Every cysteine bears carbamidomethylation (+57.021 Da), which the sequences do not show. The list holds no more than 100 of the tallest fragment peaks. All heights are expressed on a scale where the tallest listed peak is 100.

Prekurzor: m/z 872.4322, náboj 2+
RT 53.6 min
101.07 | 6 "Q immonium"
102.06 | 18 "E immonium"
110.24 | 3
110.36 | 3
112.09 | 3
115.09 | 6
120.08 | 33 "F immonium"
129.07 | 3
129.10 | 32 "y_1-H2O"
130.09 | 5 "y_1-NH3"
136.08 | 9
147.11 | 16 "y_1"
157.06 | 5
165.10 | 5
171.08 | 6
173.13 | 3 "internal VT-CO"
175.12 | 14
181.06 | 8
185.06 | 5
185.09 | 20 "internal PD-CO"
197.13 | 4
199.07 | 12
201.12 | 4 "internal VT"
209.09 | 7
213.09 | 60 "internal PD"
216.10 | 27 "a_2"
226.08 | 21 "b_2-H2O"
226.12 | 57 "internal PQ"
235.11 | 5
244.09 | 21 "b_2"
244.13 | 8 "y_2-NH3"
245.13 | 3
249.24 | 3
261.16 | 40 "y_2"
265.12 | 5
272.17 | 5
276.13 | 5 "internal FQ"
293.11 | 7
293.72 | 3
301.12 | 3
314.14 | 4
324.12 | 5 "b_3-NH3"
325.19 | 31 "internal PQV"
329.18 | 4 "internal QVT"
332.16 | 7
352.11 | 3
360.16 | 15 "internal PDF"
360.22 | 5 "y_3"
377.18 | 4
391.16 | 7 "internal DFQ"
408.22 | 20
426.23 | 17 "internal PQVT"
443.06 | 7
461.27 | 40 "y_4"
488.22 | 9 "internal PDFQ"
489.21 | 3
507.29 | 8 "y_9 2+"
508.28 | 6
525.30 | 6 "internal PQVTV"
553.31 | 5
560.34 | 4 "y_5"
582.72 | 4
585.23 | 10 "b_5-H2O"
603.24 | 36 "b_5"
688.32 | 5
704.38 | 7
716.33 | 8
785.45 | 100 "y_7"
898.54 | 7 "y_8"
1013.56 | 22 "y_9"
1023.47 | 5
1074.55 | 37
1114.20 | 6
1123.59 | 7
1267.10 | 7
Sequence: NEPDFQDLPQVTVNK
Confidence: near certain
Formula: C76H118N20O27 | Calculated mass: 1742.8475 Da | Error: +1.3 ppm | Explained intensity: 72% | Backbone bonds with an ion: 10 of 14 | Residues the ladder does not order: N1-E2, P3-F5, P9-Q10

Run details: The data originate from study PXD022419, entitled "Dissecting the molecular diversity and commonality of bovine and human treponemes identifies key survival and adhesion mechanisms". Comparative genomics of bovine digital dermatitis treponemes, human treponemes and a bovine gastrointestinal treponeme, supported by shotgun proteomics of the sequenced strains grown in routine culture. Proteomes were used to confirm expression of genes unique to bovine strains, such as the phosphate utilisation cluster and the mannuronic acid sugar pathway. Proteolytic enzyme: trypsin. Instrument = Q Exactive.